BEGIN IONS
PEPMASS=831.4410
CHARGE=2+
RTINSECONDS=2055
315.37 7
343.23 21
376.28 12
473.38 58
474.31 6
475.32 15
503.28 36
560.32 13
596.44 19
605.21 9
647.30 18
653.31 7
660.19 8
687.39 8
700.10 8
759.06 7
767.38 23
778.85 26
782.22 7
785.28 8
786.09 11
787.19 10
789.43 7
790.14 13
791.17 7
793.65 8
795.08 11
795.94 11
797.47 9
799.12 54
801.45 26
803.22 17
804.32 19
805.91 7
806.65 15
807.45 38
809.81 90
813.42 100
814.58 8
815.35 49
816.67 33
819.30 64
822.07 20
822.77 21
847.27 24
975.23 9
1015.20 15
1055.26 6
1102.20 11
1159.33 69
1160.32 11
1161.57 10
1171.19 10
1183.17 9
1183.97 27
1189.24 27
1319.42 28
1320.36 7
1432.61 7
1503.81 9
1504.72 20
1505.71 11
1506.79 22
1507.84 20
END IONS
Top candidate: (tmt)-LC(cam)PSC(cam)PASSPK(tmt)
Estimated probability: 99%
Theoretical neutral mass: 1660.8682 Da | Mass error: -0.5 ppm | Explained intensity: 35% | Organism: Homo sapiens | Neutral mass: 1660.867 Da
Fragment matches: 315.37 is a1; 343.23 is b1; 376.28 is y1; 473.38 is y2; 474.31 is y2 isotope; 475.32 is a2; 503.28 is b2; 560.32 is y3; 647.30 is y4; 660.19 is y10++; 687.39 is b4; 700.10 is y5-H2O; 815.35 is y6; 847.27 is b5; 975.23 is y7; 1015.20 is b7; 1102.20 is b8; 1159.33 is y9; 1160.32 is y9 isotope; 1189.24 is b9; 1319.42 is y10; 1320.36 is y10 isotope

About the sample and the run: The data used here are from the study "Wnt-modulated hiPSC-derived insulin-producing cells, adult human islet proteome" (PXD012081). Sample from Homo sapiens. Cells and islets lysed, FASP digestion, TMT 11-plex labelling, offline basic pH reversed-phase fractionation into 12 fractions; nanoLC (Accucore C18, 2.5 h gradient) on Orbitrap Fusion with multi-notch SPS-MS3 quantification. Recorded for this sample: run type: fraction series; material: hiPSC-derived pancreatic endocrine cells and adult pancreatic islets (mixed in TMT pool); extract: basic pH reversed-phase peptide fraction. The protease used was trypsin. The peptide ions were fragmented by CID; the mass spectrometer was Orbitrap Fusion. The fragment scans are low resolution (about ±0.5 m/z).